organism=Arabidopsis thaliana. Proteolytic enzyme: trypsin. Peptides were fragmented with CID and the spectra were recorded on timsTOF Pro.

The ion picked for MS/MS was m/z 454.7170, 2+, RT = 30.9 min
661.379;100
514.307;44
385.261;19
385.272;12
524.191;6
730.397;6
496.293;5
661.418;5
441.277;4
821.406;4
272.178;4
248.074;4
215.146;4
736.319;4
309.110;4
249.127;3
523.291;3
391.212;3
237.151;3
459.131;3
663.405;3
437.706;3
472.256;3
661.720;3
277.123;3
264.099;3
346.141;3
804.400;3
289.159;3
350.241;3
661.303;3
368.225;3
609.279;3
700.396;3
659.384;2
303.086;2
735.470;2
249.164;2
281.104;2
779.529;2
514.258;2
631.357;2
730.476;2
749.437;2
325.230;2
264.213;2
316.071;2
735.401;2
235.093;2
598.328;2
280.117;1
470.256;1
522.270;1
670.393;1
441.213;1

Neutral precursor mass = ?
907.419 Da, calculated as (m/z − 1.00728) × 2.

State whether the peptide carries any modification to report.
Modified: yes (carbamidomethylation on C2).

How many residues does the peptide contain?
It has 7 residues.

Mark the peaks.
* 248.074 = b2
* 249.127 = internal-FE-CO
* 272.178 = y2
* 277.123 = internal-FE
* 385.261 = y3
* 496.293 = y4-H2O
* 514.307 = y4
* 524.191 = b4
* 661.379 = y5
* 821.406 = y6

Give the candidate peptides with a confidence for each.
SC[Carbamidomethyl]FELPR - near certain